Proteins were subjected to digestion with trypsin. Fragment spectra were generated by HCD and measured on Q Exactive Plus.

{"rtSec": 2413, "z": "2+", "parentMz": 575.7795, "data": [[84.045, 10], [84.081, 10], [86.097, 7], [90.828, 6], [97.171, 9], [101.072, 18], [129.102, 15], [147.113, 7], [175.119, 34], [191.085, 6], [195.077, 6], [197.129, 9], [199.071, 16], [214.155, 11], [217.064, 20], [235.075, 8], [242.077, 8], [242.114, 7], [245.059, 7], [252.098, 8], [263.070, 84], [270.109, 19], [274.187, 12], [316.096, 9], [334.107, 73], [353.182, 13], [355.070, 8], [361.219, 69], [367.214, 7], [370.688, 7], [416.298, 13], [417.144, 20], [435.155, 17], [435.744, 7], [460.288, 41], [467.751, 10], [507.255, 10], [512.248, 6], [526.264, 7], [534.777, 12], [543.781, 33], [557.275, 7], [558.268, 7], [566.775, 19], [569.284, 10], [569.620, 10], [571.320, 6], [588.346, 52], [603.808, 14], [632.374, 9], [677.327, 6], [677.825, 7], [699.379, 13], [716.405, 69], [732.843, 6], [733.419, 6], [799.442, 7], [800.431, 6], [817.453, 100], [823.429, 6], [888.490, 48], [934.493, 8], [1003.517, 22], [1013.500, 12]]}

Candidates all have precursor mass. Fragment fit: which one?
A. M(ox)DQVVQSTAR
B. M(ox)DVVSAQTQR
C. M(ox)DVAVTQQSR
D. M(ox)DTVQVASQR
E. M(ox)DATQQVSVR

Chosen: E (M(ox)DATQQVSVR).

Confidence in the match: confident
Fragment ions:
  84.045 Q-NH3 immonium
  101.072 Q immonium
  175.119 y1
  199.071 b2-CH4SO
  235.075 a2
  245.059 b2-H2O
  263.070 b2
  270.109 b3-CH4SO
  274.187 y2
  316.096 b3-H2O
  334.107 b3
  361.219 y3
  417.144 b4-H2O
  435.155 b4
  435.744 y8-H2O++
  460.288 y4
  543.781 prec-CH4SO++
  566.775 prec-H2O++
  571.320 y5-NH3
  588.346 y5
  699.379 y6-NH3
  716.405 y6
  799.442 y7-H2O
  800.431 y7-NH3
  817.453 y7
  888.490 y8
  1003.517 y9
Likely co-fragmented peptide: QLQM(ox)GGSAGGSTTDIRK, 3+, precursor 574.95. Ions: y1 147.113, y3 416.298, y5 632.374, y6 733.419, y9 934.493